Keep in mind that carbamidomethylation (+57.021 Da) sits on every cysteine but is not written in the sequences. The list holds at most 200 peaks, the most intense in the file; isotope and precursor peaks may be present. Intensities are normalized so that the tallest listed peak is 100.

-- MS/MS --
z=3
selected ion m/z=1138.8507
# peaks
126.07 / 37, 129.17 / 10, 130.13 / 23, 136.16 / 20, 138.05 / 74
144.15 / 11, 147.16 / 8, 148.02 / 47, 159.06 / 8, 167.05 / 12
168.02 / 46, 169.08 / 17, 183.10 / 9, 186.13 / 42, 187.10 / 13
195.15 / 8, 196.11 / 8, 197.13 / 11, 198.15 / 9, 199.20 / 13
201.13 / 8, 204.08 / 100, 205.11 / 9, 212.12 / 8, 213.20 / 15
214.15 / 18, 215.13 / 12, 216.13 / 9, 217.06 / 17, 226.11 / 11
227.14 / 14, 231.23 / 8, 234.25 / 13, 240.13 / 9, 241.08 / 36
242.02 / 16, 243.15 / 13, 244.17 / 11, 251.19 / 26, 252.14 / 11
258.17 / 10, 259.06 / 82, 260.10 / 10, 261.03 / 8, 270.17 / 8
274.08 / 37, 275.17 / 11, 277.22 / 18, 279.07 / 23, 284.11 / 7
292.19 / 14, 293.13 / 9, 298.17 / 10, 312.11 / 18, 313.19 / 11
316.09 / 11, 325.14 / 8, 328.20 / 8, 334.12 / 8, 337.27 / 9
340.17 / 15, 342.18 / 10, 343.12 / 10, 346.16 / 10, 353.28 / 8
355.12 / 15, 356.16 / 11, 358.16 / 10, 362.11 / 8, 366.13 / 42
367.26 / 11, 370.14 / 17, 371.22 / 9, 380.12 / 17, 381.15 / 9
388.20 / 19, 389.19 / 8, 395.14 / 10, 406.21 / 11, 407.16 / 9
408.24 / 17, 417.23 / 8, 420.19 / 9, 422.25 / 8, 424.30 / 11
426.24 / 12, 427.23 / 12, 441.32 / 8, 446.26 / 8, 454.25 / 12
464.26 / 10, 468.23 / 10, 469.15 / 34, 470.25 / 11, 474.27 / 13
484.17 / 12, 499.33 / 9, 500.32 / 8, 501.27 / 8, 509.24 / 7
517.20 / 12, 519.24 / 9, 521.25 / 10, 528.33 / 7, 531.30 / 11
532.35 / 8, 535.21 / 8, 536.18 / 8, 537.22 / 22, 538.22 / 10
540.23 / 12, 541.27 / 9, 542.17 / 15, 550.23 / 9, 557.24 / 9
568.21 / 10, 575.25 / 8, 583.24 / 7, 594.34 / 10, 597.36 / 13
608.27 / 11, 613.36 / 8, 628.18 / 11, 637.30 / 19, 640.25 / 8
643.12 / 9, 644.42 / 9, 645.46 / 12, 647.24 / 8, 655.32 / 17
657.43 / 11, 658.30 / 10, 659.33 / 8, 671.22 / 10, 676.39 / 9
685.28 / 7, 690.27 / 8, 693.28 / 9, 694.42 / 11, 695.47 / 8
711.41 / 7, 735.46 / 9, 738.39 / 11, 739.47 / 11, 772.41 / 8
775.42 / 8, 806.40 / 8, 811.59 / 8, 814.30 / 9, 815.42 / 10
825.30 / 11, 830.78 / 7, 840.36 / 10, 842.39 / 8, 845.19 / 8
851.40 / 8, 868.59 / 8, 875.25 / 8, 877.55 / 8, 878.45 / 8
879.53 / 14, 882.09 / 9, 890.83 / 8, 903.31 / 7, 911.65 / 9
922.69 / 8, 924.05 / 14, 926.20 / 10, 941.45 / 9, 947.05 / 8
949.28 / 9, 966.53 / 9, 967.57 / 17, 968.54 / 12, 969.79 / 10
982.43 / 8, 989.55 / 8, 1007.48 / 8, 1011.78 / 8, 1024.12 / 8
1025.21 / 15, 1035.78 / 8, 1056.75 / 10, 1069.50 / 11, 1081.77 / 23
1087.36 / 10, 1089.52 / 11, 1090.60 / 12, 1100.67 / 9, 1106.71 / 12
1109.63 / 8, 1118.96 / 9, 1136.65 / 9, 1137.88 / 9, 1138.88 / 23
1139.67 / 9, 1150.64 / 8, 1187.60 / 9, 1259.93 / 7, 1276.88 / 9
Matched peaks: nothing assigned
Likeliest peptide: unknown

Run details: Biological source: Homo sapiens. Sample conditions: material: fresh frozen brain tissue; clinical group: normal brain. Instrument used: Orbitrap Fusion Lumos. Fragment m/z values are accurate only to about 0.5.